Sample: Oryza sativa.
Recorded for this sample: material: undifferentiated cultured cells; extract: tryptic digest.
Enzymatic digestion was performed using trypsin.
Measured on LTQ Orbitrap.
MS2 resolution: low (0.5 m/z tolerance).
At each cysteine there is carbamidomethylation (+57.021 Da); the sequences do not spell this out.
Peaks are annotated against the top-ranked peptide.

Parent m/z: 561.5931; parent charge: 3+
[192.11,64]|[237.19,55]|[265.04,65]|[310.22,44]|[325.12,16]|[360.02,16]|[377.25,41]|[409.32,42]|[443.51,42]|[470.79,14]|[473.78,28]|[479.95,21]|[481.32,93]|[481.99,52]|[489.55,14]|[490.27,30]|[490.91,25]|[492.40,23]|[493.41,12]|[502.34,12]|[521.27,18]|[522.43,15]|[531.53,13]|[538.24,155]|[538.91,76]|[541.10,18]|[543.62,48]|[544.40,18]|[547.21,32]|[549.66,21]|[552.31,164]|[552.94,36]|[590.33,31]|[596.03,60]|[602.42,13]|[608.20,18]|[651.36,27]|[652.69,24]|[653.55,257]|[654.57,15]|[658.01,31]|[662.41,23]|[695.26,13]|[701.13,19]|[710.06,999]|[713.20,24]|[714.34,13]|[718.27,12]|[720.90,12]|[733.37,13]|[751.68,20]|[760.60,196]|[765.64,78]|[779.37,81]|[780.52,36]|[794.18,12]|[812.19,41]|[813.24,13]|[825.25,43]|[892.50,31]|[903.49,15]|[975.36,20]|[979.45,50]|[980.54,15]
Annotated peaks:
  377.25 y3
  662.41 y6
  825.25 y7
  481.32 y8^2
  538.24 y9^2
  710.06 y12^2
  760.60 y13^2
  265.04 b2
  237.19 a2
  653.55 y11^2 or b11^2
Candidate peptides:
#1 YTIDDIHYVADSDR, probability 0.99
Mods: none | Chemical formula: C73H107N19O27 | Monoisotopic mass: 1681.7584 Da | Share of listed intensity explained: 54% | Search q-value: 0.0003 | Residues the ladder does not order: I3-D5, V9-D11, S12-R14